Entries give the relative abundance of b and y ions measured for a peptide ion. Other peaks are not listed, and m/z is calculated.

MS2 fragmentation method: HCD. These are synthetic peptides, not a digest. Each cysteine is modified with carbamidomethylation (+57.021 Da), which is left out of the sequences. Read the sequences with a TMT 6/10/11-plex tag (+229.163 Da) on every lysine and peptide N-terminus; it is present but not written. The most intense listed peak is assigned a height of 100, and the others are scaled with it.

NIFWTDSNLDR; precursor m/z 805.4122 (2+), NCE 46
175.119 71 y1
290.146 6 y2
344.213 100 b1
403.230 5 y3
457.297 39 b2
604.305 15 y5
604.366 18 b3
719.332 3 y6
790.445 4 b4
820.380 2 y7
891.493 1 b5
1006.520 3 b6

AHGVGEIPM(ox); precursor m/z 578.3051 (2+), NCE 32
166.053 13 y1
263.106 100 y2
297.682 1 b4++
301.207 2 b1
326.192 4 b5++
376.190 2 y3
390.714 19 b6++
438.266 6 b2
447.256 3 b7++
495.288 6 b3
594.356 9 b4
651.378 6 b5
780.420 78 b6
893.504 35 b7

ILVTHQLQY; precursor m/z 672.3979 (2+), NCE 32
310.140 4 y2
343.254 3 b1
397.260 17 b5++
423.224 1 y3
456.338 6 b2
461.290 100 b6++
517.832 34 b7++
555.407 11 b3
581.861 27 b8++
656.454 26 b4
688.341 1 y5
793.513 19 b5
921.572 9 b6
1034.656 4 b7